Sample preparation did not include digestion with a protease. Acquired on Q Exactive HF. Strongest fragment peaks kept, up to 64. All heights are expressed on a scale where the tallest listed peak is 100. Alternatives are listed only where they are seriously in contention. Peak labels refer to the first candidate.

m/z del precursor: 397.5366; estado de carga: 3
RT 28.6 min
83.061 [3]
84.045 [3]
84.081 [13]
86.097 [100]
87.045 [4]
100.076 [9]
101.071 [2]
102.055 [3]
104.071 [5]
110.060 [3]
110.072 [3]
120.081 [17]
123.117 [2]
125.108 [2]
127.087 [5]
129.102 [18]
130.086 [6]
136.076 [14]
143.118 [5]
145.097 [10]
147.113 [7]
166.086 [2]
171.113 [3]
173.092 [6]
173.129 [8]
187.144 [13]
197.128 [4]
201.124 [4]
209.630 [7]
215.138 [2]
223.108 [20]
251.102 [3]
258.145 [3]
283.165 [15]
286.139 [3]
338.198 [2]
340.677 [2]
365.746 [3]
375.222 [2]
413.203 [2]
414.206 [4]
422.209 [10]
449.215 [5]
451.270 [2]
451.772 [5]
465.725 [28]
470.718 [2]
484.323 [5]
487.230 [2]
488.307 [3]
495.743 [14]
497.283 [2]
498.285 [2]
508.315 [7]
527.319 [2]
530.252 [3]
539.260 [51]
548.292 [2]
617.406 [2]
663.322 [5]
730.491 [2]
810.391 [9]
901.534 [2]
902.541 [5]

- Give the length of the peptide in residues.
  The peptide is 9 residues long.

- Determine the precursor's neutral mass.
  1189.588 Da, found by subtracting 1.00728 from the m/z and multiplying the difference by 3.

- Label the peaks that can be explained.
  86.097 L/I immonium
120.081 F immonium
136.076 Y immonium
166.086 y1
173.129 a2
201.124 b2
223.108 SY-CO internal
251.102 SY internal
283.165 y4++
340.677 y5++
487.230 y7-NH3++
495.743 y7++
530.252 y8-H2O++
539.260 y8++
548.292 y4-NH3
663.322 y5-NH3
810.391 y6-NH3

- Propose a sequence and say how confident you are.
  LSYFDRRSF - 0.99